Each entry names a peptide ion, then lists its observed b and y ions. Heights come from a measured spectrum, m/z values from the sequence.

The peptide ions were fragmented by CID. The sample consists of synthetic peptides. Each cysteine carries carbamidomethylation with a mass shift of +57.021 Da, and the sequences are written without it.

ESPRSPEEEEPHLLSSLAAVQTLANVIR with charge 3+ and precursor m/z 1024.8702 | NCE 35
327.664	2 <b_6²⁺>
343.221	1 <y_6²⁺>
387.271	6 <y_3>
392.185	2 <b_7²⁺>
456.707	1 <b_8²⁺>
457.775	4 <y_8²⁺>
470.236	6 <b_4>
501.314	19 <y_4>
521.228	2 <b_9²⁺>
557.268	6 <b_5>
572.352	40 <y_5>
578.346	4 <y_11²⁺>
585.749	2 <b_10²⁺>
634.276	4 <b_11²⁺>
634.888	4 <y_12²⁺>
654.321	2 <b_6>
685.436	27 <y_6>
702.805	14 <b_12²⁺>
759.347	38 <b_13²⁺>
778.462	4 <y_15²⁺>
783.363	9 <b_7>
786.483	40 <y_7>
815.889	20 <b_14²⁺>
835.004	4 <y_16²⁺>
859.405	20 <b_15²⁺>
903.533	28 <y_17²⁺>
912.406	14 <b_8>
914.542	81 <y_8>
952.060	82 <y_18²⁺>
959.463	54 <b_17²⁺>
994.982	44 <b_18²⁺>
1013.610	94 <y_9>
1016.581	8 <y_19²⁺>
1030.500	8 <b_19²⁺>
1041.448	8 <b_9>
1080.034	100 <b_20²⁺>
1081.102	53 <y_20²⁺>
1084.647	62 <y_10>
1144.064	53 <b_21²⁺>
1145.624	15 <y_21²⁺>
1155.684	64 <y_11>
1170.491	62 <b_10>
1194.588	29 <b_22²⁺>
1210.145	5 <y_22²⁺>
1251.130	51 <b_23²⁺>
1258.671	9 <y_23²⁺>
1267.544	8 <b_11>
1268.769	19 <y_12>
1286.648	68 <b_24²⁺>
1302.187	2 <y_24²⁺>
1343.670	16 <b_25²⁺>
1355.801	16 <y_13>
1393.204	11 <b_26²⁺>
1404.603	16 <b_12>
1428.764	6 <y_26²⁺>
1442.833	24 <y_14>
1449.746	33 <b_27²⁺>
1472.280	7 <y_27²⁺>
1517.687	2 <b_13>
1555.917	12 <y_15>
1630.771	2 <b_14>
1669.001	5 <y_16>
1806.060	1 <y_17>

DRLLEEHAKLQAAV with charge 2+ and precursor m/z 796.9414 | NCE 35
272.135	1 <b_2>
385.219	1 <b_3>
388.219	2 <y_4>
447.227	2 <b_7²⁺>
482.746	2 <b_8²⁺>
498.303	4 <b_4>
501.303	3 <y_5>
546.793	3 <b_9²⁺>
603.336	6 <b_10²⁺>
627.346	17 <b_5>
629.398	9 <y_6>
661.377	1 <y_12²⁺>
667.365	30 <b_11²⁺>
700.435	7 <y_7>
702.883	58 <b_12²⁺>
738.402	100 <b_13²⁺>
739.428	49 <y_13²⁺>
756.389	15 <b_6>
837.494	6 <y_8>
893.448	18 <b_7>
964.485	22 <b_8>
966.537	5 <y_9>
1092.580	21 <b_9>
1095.579	2 <y_10>
1205.664	13 <b_10>
1321.747	2 <y_12>

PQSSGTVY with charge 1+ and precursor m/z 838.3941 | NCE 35
313.151	31 <b_3>
382.197	11 <y_3>
400.183	9 <b_4>
439.219	9 <y_4>
457.204	6 <b_5>
526.251	4 <y_5>
558.252	24 <b_6>
613.283	26 <y_6>
657.320	100 <b_7>
741.341	4 <y_7>

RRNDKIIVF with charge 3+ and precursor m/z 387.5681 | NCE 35
166.086	17 <y_1>
265.155	4 <y_2>
271.643	8 <b_4²⁺>
378.239	3 <y_3>
392.233	2 <b_6²⁺>
448.775	22 <b_7²⁺>
498.309	100 <b_8²⁺>
542.279	4 <b_4>